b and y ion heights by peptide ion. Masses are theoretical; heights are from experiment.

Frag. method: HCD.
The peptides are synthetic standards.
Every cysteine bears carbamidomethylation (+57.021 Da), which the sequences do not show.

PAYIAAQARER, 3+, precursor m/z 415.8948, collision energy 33
169.0972 292 b2
175.1190 162 y1
266.1535 7 y4²⁺
304.1616 30 y2
330.1828 18 y5²⁺
332.1605 74 b3
365.7014 69 y6²⁺
401.2199 330 y7²⁺
445.2445 12 b4
457.7620 418 y8²⁺
460.2627 10 y3
516.2817 9 b5
531.2997 32 y4
539.2936 878 y9²⁺
574.8122 999 y10²⁺
659.3583 27 y5
715.3774 3 b7
730.3954 46 y6
786.4145 6 b8
801.4326 96 y7
914.5167 20 y8

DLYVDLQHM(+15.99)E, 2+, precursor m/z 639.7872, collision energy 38
148.0604 34 y1
229.1183 923 b2
295.0958 267 y2
392.1816 233 b3
432.1548 999 y3
491.2500 52 b4
560.2133 80 y4
606.2770 11 b5
673.2974 128 y5
788.3243 308 y6
887.3928 159 y7
1050.4561 50 y8

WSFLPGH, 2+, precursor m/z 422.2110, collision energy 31
156.0768 450 y1
212.1212 2 y4²⁺
213.0982 142 y2
274.1186 37 b2
310.1510 999 y3
421.1870 3 b3
423.2350 121 y4
570.3035 22 y5
657.3355 48 y6

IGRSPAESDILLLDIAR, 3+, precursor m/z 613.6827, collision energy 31
171.1128 23 b2
175.1190 90 y1
246.1561 52 y2
291.6715 11 b6²⁺
294.1792 37 y5²⁺
327.2139 13 b3
350.7213 25 y6²⁺
356.1928 83 b7²⁺
359.2401 272 y3
399.7089 38 b8²⁺
407.2633 21 y7²⁺
414.2459 19 b4
457.2223 851 b9²⁺
474.2671 545 y4
513.7643 412 b10²⁺
570.3064 194 b11²⁺
582.3358 92 b6
587.3511 992 y5
626.8484 43 b12²⁺
683.3904 29 b13²⁺
700.4352 999 y6
711.3784 105 b7
740.9039 18 b14²⁺
798.4105 50 b8
813.5193 605 y7
913.4374 796 b9
926.6033 57 y8
1026.5215 371 b10
1041.6302 26 y9
1128.6624 20 y10
1139.6055 205 b11
1252.6896 32 b12

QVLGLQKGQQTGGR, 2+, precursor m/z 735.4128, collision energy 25
228.1343 197 b2
289.1619 45 y3
341.2183 89 b3
390.2096 85 y4
398.2398 83 b4
511.3239 91 b5
518.2681 34 y5
565.3073 220 y11²⁺
621.8493 999 y12²⁺
639.3824 78 b6
646.3267 46 y6
671.3835 151 y13²⁺
703.3482 629 y7
767.4774 35 b7
831.4431 299 y8
959.5017 347 y9
1072.5858 77 y10
1129.6073 357 y11
1242.6913 394 y12

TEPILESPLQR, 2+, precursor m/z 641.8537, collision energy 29
175.1190 34 y1
231.0975 157 b2
303.1775 10 y2
328.1503 43 b3
421.7402 12 y7²⁺
441.2344 30 b4
478.2822 9 y8²⁺
513.3143 126 y4
526.8086 999 y9²⁺
554.3184 21 b5
600.3464 298 y5
683.3610 12 b6
729.3890 387 y6
770.3931 5 b7
842.4730 750 y7
955.5571 125 y8
1052.6099 378 y9

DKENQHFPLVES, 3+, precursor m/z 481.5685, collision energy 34
106.0499 999 y1
235.0925 54 y2
244.1292 59 b2
373.1718 33 b3
376.6697 138 b6²⁺
450.2039 345 b7²⁺
498.7303 269 b8²⁺
544.2977 15 y5
555.2723 541 b9²⁺
604.8066 102 b10²⁺
669.3279 18 b11²⁺
752.3322 106 b6
899.4006 181 b7
1109.5375 45 b9

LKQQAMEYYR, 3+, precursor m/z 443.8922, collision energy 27
175.1190 146 y1
242.1863 46 b2
249.6554 21 b4²⁺
251.1264 31 y3²⁺
285.1739 62 b5²⁺
338.1823 203 y2
350.6942 9 b6²⁺
370.2449 36 b3
381.1680 47 y5²⁺
415.2155 9 b7²⁺
498.3035 54 b4
501.2456 610 y3
544.7451 7 y8²⁺
569.3406 183 b5
608.7926 251 y9²⁺
630.2882 999 y4
700.3810 41 b6
761.3287 367 y5
829.4236 26 b7
832.3658 70 y6
960.4244 32 y7
1088.4829 15 y8